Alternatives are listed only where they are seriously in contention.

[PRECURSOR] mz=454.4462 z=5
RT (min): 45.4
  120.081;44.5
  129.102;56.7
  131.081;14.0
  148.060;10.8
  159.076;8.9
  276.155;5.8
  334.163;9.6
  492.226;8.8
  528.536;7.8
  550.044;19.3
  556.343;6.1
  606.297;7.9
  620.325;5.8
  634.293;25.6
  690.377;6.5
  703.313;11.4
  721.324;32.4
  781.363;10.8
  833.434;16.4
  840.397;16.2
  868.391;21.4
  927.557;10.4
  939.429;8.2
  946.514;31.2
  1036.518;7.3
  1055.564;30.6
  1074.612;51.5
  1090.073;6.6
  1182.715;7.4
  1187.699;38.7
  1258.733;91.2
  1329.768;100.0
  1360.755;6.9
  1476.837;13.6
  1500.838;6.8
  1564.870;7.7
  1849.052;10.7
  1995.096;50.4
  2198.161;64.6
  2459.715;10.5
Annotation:
148.06: y1
276.16: y2
492.23: y4
620.33: y5
833.43: y7
946.51: y8
1074.61: y9
1187.70: y10
1258.73: y11
1329.77: y12
1476.84: y13
1995.10: y18
1055.56: y19^2
159.08: b2
634.29: b6
939.43: b9
1090.07: y20-H2O^2
131.08: a2
606.30: a6
120.08: imm. F
Interpretation: ASDGRFASFAAIKINVKESKE
Reliability: 90%
Competing matches: ASDGRFSAFAAIKINVKESKE 5%
The peaks leave doubt about the order of one residue pair.
Modified residues: none | Elemental formula: C100H162N28O32 | Backbone bonds with an ion: 14 of 20 | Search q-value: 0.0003 | From protein: FAT atypical cadherin 1 (FAT1, A0A3Q1M5W5) | Location: 1954-1974

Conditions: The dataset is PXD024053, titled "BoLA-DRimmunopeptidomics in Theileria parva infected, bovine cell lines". Source organism: Bos taurus. The peptides were not produced by a protease digestion step.